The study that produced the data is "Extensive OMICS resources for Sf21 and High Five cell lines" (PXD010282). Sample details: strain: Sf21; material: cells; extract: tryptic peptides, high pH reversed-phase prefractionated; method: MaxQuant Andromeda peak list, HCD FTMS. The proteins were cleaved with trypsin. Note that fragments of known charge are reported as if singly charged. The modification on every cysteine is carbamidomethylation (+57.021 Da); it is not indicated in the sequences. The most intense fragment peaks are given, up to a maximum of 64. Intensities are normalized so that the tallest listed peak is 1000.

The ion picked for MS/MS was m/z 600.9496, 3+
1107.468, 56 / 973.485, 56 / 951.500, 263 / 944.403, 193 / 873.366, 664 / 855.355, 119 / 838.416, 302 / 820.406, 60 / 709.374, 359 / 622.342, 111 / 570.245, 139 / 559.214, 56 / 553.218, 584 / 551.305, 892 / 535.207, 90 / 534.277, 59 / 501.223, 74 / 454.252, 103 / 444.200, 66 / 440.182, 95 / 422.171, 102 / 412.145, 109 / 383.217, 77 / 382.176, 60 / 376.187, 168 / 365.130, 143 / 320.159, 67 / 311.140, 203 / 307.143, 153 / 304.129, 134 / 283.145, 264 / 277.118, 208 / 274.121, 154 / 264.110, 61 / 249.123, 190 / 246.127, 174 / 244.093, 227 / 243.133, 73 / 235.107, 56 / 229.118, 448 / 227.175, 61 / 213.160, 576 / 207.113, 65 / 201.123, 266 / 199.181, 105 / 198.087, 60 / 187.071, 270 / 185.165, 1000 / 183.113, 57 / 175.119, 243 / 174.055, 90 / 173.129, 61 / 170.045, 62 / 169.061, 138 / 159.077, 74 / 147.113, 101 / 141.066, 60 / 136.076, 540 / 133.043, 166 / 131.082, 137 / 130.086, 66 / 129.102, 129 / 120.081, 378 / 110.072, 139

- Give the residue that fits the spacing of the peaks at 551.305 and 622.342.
  The spacing of 71.037 matches alanine (A), whose residue mass is 71.037.

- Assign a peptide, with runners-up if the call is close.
  EGGEGFCILESAPAAHR
ID confidence: 99%

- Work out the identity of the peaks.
  H immonium (110.07), F immonium (120.08), C(cam) immonium (133.04), a2 (159.08), b2-H2O (169.06), y1 (175.12), b2 (187.07), b3 (244.09), internal-GFC (365.13), y3 (383.22), b5-H2O (412.15), y4 (454.25), y5-NH3 (534.28), y5 (551.31), b6-H2O (559.21), y6 (622.34), y7 (709.37), y8-H2O (820.41), y8 (838.42), y9 (951.50)